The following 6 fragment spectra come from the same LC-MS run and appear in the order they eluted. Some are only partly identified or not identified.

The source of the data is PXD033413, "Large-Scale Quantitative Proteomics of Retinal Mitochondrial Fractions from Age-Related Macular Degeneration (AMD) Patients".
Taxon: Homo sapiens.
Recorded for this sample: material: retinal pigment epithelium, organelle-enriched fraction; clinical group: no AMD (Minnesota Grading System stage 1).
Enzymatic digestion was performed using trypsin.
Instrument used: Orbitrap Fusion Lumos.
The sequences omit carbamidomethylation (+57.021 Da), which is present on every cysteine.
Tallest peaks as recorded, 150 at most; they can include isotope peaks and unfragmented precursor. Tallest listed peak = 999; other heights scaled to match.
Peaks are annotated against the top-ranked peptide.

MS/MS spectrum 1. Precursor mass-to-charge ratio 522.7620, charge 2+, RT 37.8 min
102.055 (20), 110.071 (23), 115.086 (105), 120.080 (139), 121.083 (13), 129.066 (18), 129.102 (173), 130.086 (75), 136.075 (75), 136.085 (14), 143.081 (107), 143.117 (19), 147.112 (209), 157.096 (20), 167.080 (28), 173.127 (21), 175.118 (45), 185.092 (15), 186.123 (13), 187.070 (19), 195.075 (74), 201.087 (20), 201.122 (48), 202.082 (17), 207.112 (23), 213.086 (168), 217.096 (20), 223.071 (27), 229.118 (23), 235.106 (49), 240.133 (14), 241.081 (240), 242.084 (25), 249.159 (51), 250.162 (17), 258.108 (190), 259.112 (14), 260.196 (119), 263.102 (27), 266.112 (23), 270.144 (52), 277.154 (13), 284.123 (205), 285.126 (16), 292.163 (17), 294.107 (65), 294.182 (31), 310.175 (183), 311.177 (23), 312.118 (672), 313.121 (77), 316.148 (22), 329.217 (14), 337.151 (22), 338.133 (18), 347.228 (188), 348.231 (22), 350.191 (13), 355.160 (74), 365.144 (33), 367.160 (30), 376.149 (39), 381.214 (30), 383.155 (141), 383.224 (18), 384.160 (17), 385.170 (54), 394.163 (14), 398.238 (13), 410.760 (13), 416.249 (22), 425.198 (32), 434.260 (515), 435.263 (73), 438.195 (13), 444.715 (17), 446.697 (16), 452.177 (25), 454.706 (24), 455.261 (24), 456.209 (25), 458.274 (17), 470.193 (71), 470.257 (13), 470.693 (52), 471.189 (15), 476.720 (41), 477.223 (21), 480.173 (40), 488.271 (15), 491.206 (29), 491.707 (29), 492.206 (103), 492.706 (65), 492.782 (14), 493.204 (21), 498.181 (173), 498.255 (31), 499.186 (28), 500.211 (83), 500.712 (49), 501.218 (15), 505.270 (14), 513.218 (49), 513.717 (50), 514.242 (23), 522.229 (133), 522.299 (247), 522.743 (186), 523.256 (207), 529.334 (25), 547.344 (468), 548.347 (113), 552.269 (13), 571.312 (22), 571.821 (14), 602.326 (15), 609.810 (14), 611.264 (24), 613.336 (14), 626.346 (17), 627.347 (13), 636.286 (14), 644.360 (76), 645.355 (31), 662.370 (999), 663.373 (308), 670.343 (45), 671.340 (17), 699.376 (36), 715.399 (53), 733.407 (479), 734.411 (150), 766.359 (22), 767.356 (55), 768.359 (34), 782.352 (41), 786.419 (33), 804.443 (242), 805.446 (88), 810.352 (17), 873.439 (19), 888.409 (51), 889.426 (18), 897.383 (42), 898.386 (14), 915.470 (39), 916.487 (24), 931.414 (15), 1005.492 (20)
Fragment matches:
147.112: y1+
260.196: y2+
347.228: y3+
434.260: y4+
547.344: y5+
662.370: y6+
733.407: y7+
804.443: y8+
915.470: y9+
241.081: b2+
312.118: b3+
383.155: b4+
498.181: b5+
611.264: b6+
129.102: y1-H2O+
130.086: y1-NH3+
329.217: y3-H2O+
416.249: y4-H2O+
529.334: y5-H2O+
644.360: y6-H2O+
715.399: y7-H2O+
223.071: b2-H2O+
294.107: b3-H2O+
365.144: b4-H2O+
480.173: b5-H2O+
102.055: a1+
213.086: a2+
284.123: a3+
355.160: a4+
115.086: internal-AA-CO
143.081: internal-AA
173.127: internal-LS-CO
187.070: internal-AD
201.122: internal-LS
229.118: internal-DL
258.108: internal-AAD
316.148: internal-DLS
242.084: b2+ M+1
259.112: internal-AAD M+1
285.126: a3+ M+1
313.121: b3+ M+1
348.231: y3+ M+1
384.160: b4+ M+1
435.263: y4+ M+1
499.186: b5+ M+1
548.347: y5+ M+1
663.373: y6+ M+1
734.411: y7+ M+1
805.446: y8+ M+1
Top hit: EE(-h2o)AADLSSLK (0.45); E(-h2o)EAADLSSLK (0.40)
Same sequence; the site is what is uncertain.

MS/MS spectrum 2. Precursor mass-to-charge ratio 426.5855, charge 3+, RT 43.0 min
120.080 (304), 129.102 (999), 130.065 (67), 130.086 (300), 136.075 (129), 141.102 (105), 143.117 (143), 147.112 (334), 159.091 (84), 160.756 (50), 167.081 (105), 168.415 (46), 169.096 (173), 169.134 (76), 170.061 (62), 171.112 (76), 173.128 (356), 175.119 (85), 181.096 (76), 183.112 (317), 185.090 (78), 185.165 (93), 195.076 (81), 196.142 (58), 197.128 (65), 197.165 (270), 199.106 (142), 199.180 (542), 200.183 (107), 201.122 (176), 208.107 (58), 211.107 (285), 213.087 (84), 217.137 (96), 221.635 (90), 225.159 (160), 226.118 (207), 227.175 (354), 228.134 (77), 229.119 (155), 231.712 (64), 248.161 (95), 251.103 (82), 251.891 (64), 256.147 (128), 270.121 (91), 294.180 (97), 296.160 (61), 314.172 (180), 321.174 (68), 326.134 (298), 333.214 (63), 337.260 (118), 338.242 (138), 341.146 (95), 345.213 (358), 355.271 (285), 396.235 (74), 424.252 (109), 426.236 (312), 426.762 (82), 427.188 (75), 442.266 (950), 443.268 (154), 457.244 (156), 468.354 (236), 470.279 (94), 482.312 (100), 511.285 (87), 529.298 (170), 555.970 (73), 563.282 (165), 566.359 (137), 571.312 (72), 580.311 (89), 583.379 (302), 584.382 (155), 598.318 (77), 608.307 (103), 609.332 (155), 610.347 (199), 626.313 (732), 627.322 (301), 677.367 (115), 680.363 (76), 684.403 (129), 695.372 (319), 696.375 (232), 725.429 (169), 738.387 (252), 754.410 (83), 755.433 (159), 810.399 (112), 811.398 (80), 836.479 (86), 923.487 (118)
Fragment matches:
147.112: y1+
248.161: y2+
345.213: y3+
442.266: y4+
221.635: y4++
529.298: y5+
598.318: y6+
695.372: y7+
810.399: y8+
923.487: y9+
355.271: b3+
468.354: b4+
583.379: b5+
836.479: b8+
129.102: y1-H2O+
130.086: y1-NH3+
424.252: y4-H2O+
511.285: y5-H2O+
256.147: y5-H2O++
580.311: y6-H2O+
677.367: y7-H2O+
225.159: b2-NH3+
337.260: b3-H2O+
338.242: b3-NH3+
169.134: b3-H2O++
566.359: b5-NH3+
296.160: internal-PPT
443.268: y4+ M+1
584.382: b5+ M+1
696.375: y7+ M+1
811.398: y8+ M+1
Top hit: KLLLDPS(-h2o)SPPTK (0.75); KLLLDPSS(-h2o)PPTK (0.15)
Same sequence; the site is what is uncertain.

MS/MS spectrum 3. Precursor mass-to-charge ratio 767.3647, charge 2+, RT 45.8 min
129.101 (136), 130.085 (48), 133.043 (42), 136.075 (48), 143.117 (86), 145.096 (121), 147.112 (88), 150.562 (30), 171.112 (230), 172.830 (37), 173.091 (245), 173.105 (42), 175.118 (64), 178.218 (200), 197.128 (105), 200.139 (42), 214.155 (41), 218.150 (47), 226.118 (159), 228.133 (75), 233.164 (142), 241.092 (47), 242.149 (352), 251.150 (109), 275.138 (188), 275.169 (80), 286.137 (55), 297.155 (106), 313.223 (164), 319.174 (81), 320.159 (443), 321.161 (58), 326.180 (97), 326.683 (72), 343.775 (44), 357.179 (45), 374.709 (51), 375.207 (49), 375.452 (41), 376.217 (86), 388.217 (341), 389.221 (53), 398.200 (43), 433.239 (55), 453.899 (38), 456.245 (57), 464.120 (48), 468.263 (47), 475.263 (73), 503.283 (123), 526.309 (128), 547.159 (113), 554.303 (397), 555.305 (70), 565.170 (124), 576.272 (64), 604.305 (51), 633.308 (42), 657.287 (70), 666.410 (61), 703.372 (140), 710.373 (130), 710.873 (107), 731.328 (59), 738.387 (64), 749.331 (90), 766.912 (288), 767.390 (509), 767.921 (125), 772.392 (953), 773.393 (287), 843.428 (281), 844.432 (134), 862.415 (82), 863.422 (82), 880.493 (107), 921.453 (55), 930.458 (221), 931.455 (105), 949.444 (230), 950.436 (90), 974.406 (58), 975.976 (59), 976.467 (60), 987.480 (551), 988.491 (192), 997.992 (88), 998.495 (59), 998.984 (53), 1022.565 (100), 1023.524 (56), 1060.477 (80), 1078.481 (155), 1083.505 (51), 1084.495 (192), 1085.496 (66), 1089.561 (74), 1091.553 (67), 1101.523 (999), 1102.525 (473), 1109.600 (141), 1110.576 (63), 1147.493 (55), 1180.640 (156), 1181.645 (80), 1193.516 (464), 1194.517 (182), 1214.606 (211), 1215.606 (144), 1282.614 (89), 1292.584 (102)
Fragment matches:
147.112: y1+
275.169: y2+
376.217: y3+
749.331: y6+
862.415: y7+
949.444: y8+
1078.481: y9+
1193.516: y10+
1292.584: y11+
171.112: b2+
242.149: b3+
456.245: b5+
129.101: y1-H2O+
130.085: y1-NH3+
731.328: y6-H2O+
1060.477: y9-H2O+
143.117: a2+
214.155: a3+
863.422: y7+ M+1
1194.517: y10+ M+1
Top hit: LGAVDESLS(fo)EETQK (0.85); something else (0.15)
Formula: C63H104N16O28 | Calculated mass: 1532.7206 Da

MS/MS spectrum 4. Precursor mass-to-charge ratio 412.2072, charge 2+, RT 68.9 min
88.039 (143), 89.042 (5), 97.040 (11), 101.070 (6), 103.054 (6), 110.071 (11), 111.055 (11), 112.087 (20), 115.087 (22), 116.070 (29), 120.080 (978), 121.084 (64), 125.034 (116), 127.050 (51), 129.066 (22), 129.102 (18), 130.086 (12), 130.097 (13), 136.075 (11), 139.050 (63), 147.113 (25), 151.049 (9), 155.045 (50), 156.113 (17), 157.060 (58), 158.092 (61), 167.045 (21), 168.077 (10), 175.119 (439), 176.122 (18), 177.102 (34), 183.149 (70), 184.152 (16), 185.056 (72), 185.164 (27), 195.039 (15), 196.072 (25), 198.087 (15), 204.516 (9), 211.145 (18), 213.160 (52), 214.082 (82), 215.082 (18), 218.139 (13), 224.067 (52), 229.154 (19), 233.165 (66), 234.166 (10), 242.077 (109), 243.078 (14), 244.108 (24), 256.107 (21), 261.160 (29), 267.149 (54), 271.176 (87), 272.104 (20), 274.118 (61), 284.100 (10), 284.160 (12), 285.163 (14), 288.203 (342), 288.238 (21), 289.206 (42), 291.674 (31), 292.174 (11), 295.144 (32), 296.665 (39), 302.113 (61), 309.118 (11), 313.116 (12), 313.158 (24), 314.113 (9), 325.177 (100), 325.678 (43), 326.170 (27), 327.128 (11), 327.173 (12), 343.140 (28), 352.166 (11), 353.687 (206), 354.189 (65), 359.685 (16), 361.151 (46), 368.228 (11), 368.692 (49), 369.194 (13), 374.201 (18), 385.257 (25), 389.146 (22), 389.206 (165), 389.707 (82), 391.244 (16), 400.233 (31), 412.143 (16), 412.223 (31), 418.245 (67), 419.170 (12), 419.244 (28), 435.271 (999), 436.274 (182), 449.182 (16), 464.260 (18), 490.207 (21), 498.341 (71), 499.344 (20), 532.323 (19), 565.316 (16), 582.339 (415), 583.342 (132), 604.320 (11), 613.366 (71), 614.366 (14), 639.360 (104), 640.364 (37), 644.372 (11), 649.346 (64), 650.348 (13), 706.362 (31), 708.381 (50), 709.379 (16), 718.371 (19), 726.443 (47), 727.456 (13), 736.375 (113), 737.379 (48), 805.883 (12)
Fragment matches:
175.119: y1+
288.203: y2+
435.271: y3+
582.339: y4+
291.674: y4++
639.360: y5+
708.381: y6+
185.056: b2+
242.077: b3+
389.146: b4+
158.092: y1-NH3+
271.176: y2-NH3+
418.245: y3-NH3+
565.316: y4-NH3+
167.045: b2-H2O+
224.067: b3-H2O+
88.039: a1+
157.060: a2+
214.082: a3+
361.151: a4+
127.050: internal-S(-h2o)G
233.165: internal-FL-CO
256.107: internal-S(-h2o)GF-H2O
261.160: internal-FL
267.149: internal-FF-CO
274.118: internal-S(-h2o)GF
295.144: internal-FF
352.166: internal-GFF
112.087: immonium R-NH3
120.080: immonium F
89.042: a1+ M+1
121.084: immonium F M+1
176.122: y1+ M+1
234.166: internal-FL-CO M+1
243.078: b3+ M+1
289.206: y2+ M+1
292.174: y4++ M+1
419.244: y3-NH3+ M+1
436.274: y3+ M+1
583.342: y4+ M+1
640.364: y5+ M+1
709.379: y6+ M+1
Top hit: DS(-h2o)GFFLR (0.50); D(-h2o)SGFFLR (0.40)
Same sequence; the site is what is uncertain.

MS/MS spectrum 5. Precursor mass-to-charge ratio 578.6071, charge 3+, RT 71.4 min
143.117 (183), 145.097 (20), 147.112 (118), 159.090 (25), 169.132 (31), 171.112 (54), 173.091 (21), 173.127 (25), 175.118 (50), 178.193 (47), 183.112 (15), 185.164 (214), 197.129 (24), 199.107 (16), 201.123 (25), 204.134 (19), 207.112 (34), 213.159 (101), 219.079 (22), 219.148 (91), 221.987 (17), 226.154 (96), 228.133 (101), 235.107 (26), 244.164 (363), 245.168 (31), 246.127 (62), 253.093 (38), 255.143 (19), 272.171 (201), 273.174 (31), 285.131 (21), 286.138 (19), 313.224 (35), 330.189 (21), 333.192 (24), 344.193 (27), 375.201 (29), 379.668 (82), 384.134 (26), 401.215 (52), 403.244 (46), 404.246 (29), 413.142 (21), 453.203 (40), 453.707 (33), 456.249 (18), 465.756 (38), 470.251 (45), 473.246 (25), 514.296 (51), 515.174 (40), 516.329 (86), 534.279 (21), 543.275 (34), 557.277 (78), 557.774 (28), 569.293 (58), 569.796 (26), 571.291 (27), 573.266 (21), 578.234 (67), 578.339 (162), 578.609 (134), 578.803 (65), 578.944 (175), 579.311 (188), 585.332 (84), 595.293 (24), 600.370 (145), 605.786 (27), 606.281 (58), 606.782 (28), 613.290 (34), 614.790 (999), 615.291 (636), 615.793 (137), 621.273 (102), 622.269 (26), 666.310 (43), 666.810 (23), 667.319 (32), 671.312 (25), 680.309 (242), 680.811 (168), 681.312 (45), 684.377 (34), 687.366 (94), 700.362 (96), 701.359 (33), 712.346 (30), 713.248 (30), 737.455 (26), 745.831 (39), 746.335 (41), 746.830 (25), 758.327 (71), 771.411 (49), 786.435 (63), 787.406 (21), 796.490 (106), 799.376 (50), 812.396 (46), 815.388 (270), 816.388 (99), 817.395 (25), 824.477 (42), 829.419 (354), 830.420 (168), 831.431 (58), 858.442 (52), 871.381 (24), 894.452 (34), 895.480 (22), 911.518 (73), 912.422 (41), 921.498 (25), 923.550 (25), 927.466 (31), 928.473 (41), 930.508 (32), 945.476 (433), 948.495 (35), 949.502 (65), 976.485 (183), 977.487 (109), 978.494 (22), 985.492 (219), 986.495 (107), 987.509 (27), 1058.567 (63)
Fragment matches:
147.112: y1+
244.164: y2+
375.201: y3+
621.273: y5+
758.327: y6+
379.668: y6++
453.203: y7++
403.244: b3+
516.329: b4+
829.419: b7+
976.485: b8+
557.277: b9++
614.790: b10++
680.309: b11++
745.831: b12++
226.154: y2-H2O+
812.396: b7-NH3+
605.786: b10-H2O++
606.281: b10-NH3++
671.312: b11-H2O++
948.495: a8+
578.609: parent+++
384.134: internal-HDM
515.174: internal-HDMM
245.168: y2+ M+1
453.707: y7++ M+1
557.774: b9++ M+1
578.944: parent+++ M+1
606.782: b10-NH3++ M+1
615.291: b10++ M+1
615.793: b10++ M+2
680.811: b11++ M+1
681.312: b11++ M+2
746.335: b12++ M+1
746.830: b12++ M+2
830.420: b7+ M+1
977.487: b8+ M+1
978.494: b8+ M+2
Top hit: RVFITDD(-h2o)FHDMMPK (0.35); RVFITD(-h2o)DFHDMMPK (0.35); RVFIT(-h2o)DDFHDMMPK (0.15)
Same sequence; the site is what is uncertain.

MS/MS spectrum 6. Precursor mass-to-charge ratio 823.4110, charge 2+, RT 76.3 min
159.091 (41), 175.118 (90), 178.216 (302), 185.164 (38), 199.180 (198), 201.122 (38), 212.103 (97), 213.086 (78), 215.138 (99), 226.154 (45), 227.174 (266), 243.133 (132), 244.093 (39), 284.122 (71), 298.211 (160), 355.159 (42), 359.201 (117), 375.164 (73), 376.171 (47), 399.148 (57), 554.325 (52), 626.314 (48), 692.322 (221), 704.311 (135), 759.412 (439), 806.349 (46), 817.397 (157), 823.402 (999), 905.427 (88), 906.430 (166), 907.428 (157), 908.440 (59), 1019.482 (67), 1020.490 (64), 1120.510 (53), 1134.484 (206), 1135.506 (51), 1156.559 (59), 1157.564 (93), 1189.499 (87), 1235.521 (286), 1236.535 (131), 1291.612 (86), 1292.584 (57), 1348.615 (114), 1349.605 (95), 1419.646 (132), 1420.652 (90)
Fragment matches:
175.118: y1+
359.201: y3+
704.311: y6+
817.397: y7+
1134.484: y10+
1235.521: y11+
1348.615: y12+
1419.646: y13+
227.174: b2+
298.211: b3+
199.180: a2+
215.138: internal-LT
1236.535: y11+ M+1
1420.652: y13+ M+1
Top hit: LLALTS(fo)SDLGCQPSR (0.50); LLALTSS(fo)DLGCQPSR (0.35)
Same sequence; the site is what is uncertain.